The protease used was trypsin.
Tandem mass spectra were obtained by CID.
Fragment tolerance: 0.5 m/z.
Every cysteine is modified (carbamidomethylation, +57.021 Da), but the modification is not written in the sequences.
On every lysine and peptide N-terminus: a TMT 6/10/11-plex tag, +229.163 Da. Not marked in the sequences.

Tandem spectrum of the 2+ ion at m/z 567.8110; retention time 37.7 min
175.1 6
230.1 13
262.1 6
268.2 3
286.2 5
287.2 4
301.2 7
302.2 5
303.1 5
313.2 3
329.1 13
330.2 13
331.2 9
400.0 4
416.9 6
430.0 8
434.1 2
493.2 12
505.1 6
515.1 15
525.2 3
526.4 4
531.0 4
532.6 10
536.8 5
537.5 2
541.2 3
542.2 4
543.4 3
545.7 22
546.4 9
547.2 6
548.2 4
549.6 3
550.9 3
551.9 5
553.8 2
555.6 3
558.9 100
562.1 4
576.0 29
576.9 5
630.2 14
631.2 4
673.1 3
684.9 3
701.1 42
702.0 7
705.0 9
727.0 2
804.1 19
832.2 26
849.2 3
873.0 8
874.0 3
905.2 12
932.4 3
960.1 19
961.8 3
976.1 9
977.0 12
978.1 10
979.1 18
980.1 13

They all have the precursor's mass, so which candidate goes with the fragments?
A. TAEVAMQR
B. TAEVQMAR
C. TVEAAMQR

C, i.e. TVEAAMQR.

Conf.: 0.99
Assigned peaks: 505.1 [y4]; 576.0 [y5]; 705.0 [y6]; 804.1 [y7]; 430.0 [b2]; 630.2 [b4]; 701.1 [b5]; 832.2 [b6]; 960.1 [b7]; 416.9 [y3-NH3]; 531.0 [a3]; 673.1 [a5]; 576.9 [y5 iso1]; 631.2 [b4 iso1]; 702.0 [b5 iso1]